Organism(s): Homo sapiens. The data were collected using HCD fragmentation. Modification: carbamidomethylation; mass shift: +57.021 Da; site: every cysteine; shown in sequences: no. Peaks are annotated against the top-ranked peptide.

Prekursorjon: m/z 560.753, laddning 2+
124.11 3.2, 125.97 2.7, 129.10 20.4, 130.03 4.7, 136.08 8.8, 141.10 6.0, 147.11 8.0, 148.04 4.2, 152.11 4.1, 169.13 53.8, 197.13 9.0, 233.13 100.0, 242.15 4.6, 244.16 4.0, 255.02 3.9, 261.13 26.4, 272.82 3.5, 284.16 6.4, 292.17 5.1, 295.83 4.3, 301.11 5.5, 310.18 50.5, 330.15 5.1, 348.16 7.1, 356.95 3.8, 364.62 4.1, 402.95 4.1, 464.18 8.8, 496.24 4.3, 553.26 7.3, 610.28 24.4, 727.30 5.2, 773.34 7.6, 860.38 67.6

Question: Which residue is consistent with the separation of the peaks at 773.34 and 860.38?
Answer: The separation is 87.04, consistent with serine (S) at residue mass 87.03.

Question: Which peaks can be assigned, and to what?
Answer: 129.10 (y1-H2O); 136.08 (imm(Y)); 147.11 (y1); 197.13 (b2-CH4SO); 233.13 (a2); 261.13 (b2); 284.16 (b3-CH4SO); 292.17 (y2-H2O); 301.11 (GGAD internal); 310.18 (y2); 330.15 (b3-H2O); 348.16 (b3); 496.24 (y4); 553.26 (y5); 610.28 (y6); 773.34 (y7); 860.38 (y8)

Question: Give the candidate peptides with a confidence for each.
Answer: M(ox)ISYGGADYK 0.99

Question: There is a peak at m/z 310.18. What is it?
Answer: The identity of the m/z 310.18 peak is y2: the last 2 residues (YK), charge 1+.